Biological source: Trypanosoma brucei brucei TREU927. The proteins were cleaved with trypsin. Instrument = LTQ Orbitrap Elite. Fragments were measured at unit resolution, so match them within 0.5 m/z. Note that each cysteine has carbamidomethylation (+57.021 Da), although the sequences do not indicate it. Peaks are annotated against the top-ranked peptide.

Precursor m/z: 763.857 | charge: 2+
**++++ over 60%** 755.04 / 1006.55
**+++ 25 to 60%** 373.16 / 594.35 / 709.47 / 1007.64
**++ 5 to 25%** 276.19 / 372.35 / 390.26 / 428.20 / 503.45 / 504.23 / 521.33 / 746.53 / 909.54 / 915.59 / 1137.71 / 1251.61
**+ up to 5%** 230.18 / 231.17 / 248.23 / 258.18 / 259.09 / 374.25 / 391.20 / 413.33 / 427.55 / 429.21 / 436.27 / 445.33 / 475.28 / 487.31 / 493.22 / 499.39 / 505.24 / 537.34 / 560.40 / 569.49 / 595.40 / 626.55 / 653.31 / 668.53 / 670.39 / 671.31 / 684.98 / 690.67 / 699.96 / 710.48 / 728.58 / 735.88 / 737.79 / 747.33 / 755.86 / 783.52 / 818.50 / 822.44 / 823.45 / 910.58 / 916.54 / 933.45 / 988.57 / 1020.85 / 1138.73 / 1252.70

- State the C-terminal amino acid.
  It is arginine (R).

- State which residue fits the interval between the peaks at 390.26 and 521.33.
  The gap amounts to 131.07; the matching residue is methionine (M) at residue mass 131.04.

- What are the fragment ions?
  436.27 y3, 537.34 y4, 594.35 y5, 709.47 y6, 822.44 y7, 909.54 y8, 1006.55 y9, 1137.71 y10, 569.49 y10^2, 1251.61 y11, 626.55 y11^2, 276.19 b2, 390.26 b3, 521.33 b4, 818.50 b7, 933.45 b8, 988.57 y9-H2O, 258.18 b2-H2O, 259.09 b2-NH3, 372.35 b3-H2O, 373.16 b3-NH3, 504.23 b4-NH3, 915.59 b8-H2O, 248.23 a2, 493.22 a4, 755.04 precursor-H2O^2, 374.25 b3-NH3 13C, 391.20 b3 13C, 505.24 b4-NH3 13C, 595.40 y5 13C, 710.48 y6 13C, 910.58 y8 13C, 1007.64 y9 13C, 1138.73 y10 13C, 1252.70 y11 13C

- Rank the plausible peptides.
  1. QFNMPSIDGTNFR, probability 0.99

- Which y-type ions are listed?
  y3, y4, y5, y6, y7, y8, y9, y10 and y11.

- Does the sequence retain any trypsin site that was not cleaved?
  No, none.

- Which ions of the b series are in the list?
  b2, b3, b4, b7 and b8.

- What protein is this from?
  Uncharacterized protein (Tb11.01.1600, Q383U6), residues 142 to 154.